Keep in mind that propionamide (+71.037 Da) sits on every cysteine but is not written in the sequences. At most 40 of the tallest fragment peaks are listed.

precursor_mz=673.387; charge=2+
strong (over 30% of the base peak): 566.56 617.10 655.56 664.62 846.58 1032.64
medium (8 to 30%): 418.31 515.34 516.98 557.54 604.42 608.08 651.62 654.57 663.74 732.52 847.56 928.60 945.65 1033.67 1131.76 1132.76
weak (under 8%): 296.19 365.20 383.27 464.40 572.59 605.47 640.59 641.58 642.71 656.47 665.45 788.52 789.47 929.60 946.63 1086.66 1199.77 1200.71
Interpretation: ITVSVNKGEGTLK [0.99]
Modifications: none; Monoisotopic mass: 1344.7613 Da; Intensity explained: 79%; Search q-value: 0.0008; Organism: Clostridioides difficile
What each peak is: {"296.19": "b3-H2O", "383.27": "b4-H2O", "418.31": "y4", "464.40": "y9-H2O^2", "516.98": "y10^2", "557.54": "y11-H2O^2", "566.56": "y11^2", "604.42": "y6", "605.47": "y6 iso1", "608.08": "y12-H2O^2", "617.10": "y12^2", "664.62": "prec-H2O^2", "732.52": "y7", "846.58": "y8", "847.56": "y8 iso1", "928.60": "b9", "929.60": "b9 iso1", "945.65": "y9", "946.63": "y9 iso1", "1032.64": "y10", "1033.67": "y10 iso1", "1086.66": "b11", "1131.76": "y11", "1132.76": "y11 iso1", "1199.77": "b12", "1200.71": "b12 iso1"}

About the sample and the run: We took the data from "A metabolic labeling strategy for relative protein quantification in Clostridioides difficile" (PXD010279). The specimen is from Clostridioides difficile 630. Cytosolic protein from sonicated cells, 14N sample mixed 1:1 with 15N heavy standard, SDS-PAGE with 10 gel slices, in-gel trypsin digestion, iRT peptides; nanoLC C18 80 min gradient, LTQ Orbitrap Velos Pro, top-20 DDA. The sample: strain: 630Δerm; material: cells; extract: cytosolic protein fraction; medium: brain heart infusion (BHI) complex medium; time: late exponential phase; internal standard: 15N-labelled cells grown on 15N-CDCM. Proteins were subjected to digestion with trypsin. Acquisition details: instrument LTQ Orbitrap Velos, fragmentation CID. Fragment m/z values are accurate only to about 0.5.